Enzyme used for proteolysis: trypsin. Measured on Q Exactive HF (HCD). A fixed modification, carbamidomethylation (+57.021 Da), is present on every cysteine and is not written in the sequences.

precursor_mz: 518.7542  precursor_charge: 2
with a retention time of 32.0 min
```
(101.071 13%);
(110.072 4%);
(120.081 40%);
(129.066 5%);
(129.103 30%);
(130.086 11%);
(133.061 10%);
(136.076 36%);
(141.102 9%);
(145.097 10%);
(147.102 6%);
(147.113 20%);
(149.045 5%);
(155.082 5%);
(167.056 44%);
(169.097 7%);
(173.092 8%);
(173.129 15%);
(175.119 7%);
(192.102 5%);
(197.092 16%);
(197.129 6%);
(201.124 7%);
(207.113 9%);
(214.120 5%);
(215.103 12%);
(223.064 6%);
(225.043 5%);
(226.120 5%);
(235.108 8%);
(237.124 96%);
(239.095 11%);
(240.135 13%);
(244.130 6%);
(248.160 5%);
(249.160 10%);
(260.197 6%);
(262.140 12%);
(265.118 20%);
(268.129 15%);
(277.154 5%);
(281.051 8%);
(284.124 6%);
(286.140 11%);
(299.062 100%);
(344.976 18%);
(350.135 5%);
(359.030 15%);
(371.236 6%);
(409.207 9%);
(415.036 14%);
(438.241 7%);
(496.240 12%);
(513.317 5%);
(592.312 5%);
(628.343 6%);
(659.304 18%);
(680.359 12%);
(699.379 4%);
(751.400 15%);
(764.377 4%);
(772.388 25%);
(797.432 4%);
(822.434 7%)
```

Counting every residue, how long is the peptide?
8 amino acid residues.

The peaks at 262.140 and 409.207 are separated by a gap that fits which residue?
The gap is 147.067, which matches phenylalanine (F), residue mass 147.068.

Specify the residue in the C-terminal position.
Residue: lysine (K).

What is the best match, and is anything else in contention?
1) TYIYSFDK - 0.99

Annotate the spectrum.
* 120.081 = immonium F
* 129.103 = y1-H2O
* 130.086 = y1-NH3
* 136.076 = immonium Y
* 147.113 = y1
* 237.124 = a2
* 244.130 = y2-H2O
* 262.140 = y2
* 265.118 = b2
* 350.135 = internal SFD
* 409.207 = y3
* 496.240 = y4
* 659.304 = y5
* 772.388 = y6

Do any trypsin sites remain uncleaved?
Zero missed sites.